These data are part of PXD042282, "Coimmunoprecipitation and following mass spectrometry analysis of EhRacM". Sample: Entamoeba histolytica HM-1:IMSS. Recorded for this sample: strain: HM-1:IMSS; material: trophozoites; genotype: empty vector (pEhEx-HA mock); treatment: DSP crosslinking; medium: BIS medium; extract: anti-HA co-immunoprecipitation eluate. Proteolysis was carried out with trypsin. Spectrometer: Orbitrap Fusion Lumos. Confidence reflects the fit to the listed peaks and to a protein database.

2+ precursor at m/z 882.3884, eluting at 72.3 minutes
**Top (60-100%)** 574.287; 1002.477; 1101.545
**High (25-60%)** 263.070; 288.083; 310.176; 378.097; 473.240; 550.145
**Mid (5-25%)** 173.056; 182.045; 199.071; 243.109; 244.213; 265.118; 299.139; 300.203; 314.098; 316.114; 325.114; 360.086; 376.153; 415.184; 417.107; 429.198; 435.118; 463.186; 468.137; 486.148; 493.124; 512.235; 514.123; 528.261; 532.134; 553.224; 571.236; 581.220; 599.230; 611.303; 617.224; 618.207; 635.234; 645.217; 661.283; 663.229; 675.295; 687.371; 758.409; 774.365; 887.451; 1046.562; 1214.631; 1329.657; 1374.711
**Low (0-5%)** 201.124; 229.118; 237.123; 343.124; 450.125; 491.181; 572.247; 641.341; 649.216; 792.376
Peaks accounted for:
* 310.176 = y2
* 473.240 = y3
* 574.287 = y4
* 687.371 = y5
* 758.409 = y6
* 887.451 = y7
* 1002.477 = y8
* 1101.545 = y9
* 1214.631 = y10
* 1329.657 = y11
* 173.056 = b2
* 288.083 = b3
* 435.118 = b4
* 550.145 = b5
* 663.229 = b6
* 417.107 = b4-H2O
* 486.148 = b5-CH4SO
* 532.134 = b5-H2O
* 599.230 = b6-CH4SO
* 645.217 = b6-H2O
* 635.234 = a6
* 201.124 = int. DI-CO
* 229.118 = int. DI
* 237.123 = int. TY-CO
* 263.070 = int. DM(ox)
* 265.118 = int. TY
* 316.114 = int. DEA
* 376.153 = int. M(ox)DI
* 378.097 = int. DDM(ox)
* 415.184 = int. VDEA
* 429.198 = int. DEAI
* 491.181 = int. DM(ox)DI
* 493.124 = int. DDM(ox)D
ID: GDDM(ox)DIVDEAITYYK [0.99]
Mods: oxidation on M4 | Chemical formula: C76H114N16O30S | Calculated mass: 1762.7607 Da | Mass error: +0.8 ppm | Intensity explained: 77%